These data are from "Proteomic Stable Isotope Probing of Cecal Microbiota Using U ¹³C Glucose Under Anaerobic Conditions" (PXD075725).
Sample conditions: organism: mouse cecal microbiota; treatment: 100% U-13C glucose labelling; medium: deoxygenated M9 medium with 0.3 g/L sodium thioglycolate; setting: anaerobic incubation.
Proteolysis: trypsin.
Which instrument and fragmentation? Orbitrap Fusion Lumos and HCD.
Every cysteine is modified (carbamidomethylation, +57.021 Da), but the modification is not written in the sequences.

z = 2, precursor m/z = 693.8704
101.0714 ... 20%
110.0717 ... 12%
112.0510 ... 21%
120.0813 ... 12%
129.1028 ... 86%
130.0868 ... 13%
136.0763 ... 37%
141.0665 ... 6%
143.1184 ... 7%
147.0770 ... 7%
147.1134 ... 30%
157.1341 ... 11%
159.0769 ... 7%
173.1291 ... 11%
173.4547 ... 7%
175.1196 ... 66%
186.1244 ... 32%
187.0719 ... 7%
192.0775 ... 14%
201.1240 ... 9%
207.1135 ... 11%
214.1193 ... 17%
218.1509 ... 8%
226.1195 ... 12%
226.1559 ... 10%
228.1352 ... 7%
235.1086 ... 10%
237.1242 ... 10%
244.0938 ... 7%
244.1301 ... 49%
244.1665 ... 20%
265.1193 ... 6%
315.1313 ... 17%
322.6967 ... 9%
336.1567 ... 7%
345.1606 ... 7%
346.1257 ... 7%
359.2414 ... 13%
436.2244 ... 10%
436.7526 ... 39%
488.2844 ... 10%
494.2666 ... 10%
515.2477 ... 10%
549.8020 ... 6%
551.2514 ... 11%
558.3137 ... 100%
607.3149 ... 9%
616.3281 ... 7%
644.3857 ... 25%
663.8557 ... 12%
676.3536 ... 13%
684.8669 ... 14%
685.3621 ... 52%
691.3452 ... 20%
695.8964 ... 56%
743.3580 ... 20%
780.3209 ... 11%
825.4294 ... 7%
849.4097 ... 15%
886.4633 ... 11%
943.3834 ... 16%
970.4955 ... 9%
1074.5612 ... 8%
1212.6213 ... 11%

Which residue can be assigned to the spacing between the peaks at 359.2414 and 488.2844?
With a residue mass of 129.0426, glutamate (E) matches the gap of 129.0430.

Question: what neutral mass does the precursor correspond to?
Computed: 1385.726 Da. Method: (m/z − 1.00728) × 2.

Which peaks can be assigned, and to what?
- 558.3137: y_9^2
- 129.1028: a_2
- 175.1196: y_1
- 685.3621: precursor-NH3^2
- 244.1301: a_3
- 436.7526: y_7^2
- 644.3857: y_5
- 743.3580: b_7
- 684.8669: precursor-H2O^2
- 359.2414: y_3
- 1212.6213: b_11
- 488.2844: y_4
- 494.2666: y_8^2
- 515.2477: b_5
- 607.3149: y_10-NH3^2
- 970.4955: y_8-NH3
- 549.8020: y_9-NH3^2

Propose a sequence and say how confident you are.
GVDKDLDREALR [0.99]